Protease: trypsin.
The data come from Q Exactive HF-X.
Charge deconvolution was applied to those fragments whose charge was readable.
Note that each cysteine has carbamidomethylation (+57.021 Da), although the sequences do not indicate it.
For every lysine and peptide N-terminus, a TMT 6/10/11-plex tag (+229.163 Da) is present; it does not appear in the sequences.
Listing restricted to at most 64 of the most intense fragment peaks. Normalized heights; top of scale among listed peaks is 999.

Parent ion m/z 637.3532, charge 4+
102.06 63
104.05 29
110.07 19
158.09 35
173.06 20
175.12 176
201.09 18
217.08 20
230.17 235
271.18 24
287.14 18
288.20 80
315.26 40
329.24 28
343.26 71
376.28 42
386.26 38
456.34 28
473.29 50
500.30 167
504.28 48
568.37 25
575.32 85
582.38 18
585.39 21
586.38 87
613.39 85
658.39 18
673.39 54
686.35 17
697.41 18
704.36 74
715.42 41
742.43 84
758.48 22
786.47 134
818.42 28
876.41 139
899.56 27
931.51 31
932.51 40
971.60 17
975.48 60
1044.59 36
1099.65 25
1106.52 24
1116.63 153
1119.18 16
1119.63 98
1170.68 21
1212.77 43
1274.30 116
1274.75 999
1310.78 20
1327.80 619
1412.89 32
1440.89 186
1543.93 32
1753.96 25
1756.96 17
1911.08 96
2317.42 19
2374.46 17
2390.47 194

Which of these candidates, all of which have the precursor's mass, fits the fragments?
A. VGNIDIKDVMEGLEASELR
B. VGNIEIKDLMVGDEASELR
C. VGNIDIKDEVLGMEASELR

VGNIEIKDLMVGDEASELR, choice B. Series b and y, matched ions: 9 for A, 17 for B and 9 for C.

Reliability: 99%
Peak labels: 102.06: imm. E; 104.05: imm. M; 158.09: y1-NH3; 173.06: int GD; 175.12: y1; 201.09: int EA; 217.08: int SE; 230.17: cleaved tag; 271.18: y2-NH3; 288.20: y2; 329.24: b1; 386.26: b2; 473.29: int KD; 500.30: b3; 504.28: y4; 575.32: y5; 585.39: a4; 586.38: int IKD; 613.39: b4; 686.35: y6-H2O; 704.36: y6; 715.42: int EIKD; 742.43: b5; 786.47: b10^2+; 876.41: y8; 975.48: y9; 1106.52: y10; 1212.77: b7; 1310.78: b8-NH3; 1327.80: b8; 1412.89: a9; 1440.89: b9